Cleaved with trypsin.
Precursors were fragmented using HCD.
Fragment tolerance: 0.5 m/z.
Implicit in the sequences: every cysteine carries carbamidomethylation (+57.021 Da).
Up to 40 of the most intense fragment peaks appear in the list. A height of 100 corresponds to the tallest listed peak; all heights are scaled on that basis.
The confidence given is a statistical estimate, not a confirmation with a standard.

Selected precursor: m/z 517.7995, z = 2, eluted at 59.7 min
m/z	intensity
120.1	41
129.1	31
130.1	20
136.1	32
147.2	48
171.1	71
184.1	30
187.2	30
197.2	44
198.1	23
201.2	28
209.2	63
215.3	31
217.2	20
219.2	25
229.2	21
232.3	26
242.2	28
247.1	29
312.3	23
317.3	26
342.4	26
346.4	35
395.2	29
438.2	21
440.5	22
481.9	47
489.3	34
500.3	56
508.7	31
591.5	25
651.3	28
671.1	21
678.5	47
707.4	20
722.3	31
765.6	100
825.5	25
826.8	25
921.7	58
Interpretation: IGVSGLIM(ox)TK (prob. 0.99)
Chemical formula: C45H83N11O14S
Monoisotopic mass: 1033.5842 Da
Precursor mass error: +0.3 ppm
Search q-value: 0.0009
Protein's organism: Deinococcus radiodurans
Order taken from the database: G5-I7, M8-T9
Ion assignments:
120.1	41	unknown
129.1	31	y1-H2O
130.1	20	unknown
136.1	32	unknown
147.2	48	y1
171.1	71	b2
184.1	30	unknown
187.2	30	unknown
197.2	44	unknown
198.1	23	unknown
201.2	28	unknown
209.2	63	unknown
215.3	31	unknown
217.2	20	unknown
219.2	25	unknown
229.2	21	unknown
232.3	26	unknown
242.2	28	a3
247.1	29	unknown
312.3	23	unknown
317.3	26	unknown
342.4	26	unknown
346.4	35	unknown
395.2	29	y3
438.2	21	unknown
440.5	22	unknown
481.9	47	unknown
489.3	34	unknown
500.3	56	unknown
508.7	31	precursor-H2O++
591.5	25	unknown
651.3	28	unknown
671.1	21	unknown
678.5	47	y6
707.4	20	unknown
722.3	31	unknown
765.6	100	y7
825.5	25	unknown
826.8	25	unknown
921.7	58	y9